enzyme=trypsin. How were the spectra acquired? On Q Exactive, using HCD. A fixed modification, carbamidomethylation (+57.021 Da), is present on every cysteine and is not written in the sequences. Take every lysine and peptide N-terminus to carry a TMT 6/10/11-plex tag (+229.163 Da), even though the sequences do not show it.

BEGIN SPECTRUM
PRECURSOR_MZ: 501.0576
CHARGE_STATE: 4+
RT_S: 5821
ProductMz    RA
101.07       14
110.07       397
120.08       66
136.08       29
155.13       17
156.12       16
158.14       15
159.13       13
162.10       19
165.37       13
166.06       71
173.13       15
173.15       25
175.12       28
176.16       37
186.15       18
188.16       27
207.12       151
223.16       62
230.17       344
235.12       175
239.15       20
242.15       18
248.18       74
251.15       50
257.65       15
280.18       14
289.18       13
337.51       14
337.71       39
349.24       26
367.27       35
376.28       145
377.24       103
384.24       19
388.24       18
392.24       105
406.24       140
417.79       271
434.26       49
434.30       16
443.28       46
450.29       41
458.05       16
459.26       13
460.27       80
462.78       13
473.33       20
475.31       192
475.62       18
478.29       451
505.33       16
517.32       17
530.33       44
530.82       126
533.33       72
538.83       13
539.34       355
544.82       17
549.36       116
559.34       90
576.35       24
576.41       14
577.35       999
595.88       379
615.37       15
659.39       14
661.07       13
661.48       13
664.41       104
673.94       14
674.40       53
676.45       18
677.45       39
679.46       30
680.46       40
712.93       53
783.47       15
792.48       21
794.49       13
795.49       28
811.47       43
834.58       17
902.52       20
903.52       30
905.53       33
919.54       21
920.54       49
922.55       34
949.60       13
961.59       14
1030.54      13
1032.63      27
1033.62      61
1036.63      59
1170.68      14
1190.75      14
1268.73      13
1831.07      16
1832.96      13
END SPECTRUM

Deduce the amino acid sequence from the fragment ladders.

Charge 4+ and m/z 501.0576 put the neutral mass of the precursor at 2000.201 Da.

y ladder, starting at 19.018 for water plus a proton, read from the C-terminus:
y1 376.28: +357.26 = K(+229.16)
y3 834.58: +458.30 = perhaps K(+229.16) + T (order unknown)
y4 949.60: +115.02 = D
y6 1190.75: +241.15 = perhaps L/I + Q (order unknown)
How far from the last y ion to MH+? 810.46 = residues not identified by this step

b series | from N-terminus | start H+ (1.007):
b1 377.24: +376.23 = F with the terminal +229.16
b2 478.29: +101.05 = T
b3 577.35: +99.06 = V
b4 674.40: +97.05 = P
b5 811.47: +137.07 = H

These steps get as far as FTVPH[241.15 Da]D[458.30 Da]K, leaving the gaps open.

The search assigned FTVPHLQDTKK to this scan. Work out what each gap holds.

LQ weighs 241.143, for the gap of 241.15.
TK(+229.16) weighs 458.306, for the gap of 458.30.
The peptide's calculated mass is 2000.203 Da.

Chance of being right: 0.99
Peak identities: 577.35 [b3], 478.29 [b2], 110.07 [imm H], 595.88 [y6++], 539.34 [y5++], 230.17 [cleaved tag], 417.79 [y3++], 475.31 [y4++], 235.12 [internal PH], 207.12 [internal PH-CO], 376.28 [y1], 406.24 [b5++], 530.82 [y5-NH3++], 549.36 [a3], 664.41 [y7++], 377.24 [b1], 559.34 [b3-H2O], 460.27 [b2-H2O], 120.08 [imm F], 223.16 [internal HL-CO], 712.93 [y8++], 674.40 [b4], 251.15 [internal HL], 443.28 [y7+++], 530.33 [y5-H2O++], 811.47 [b5], 450.29 [a2], 367.27 [y2++], 349.24 [a1], 475.62 [y8+++], 242.15 [internal LQ], 834.58 [y3], 783.47 [a5], 101.07 [imm Q], 1190.75 [y6], 949.60 [y4], 462.78 [b6++]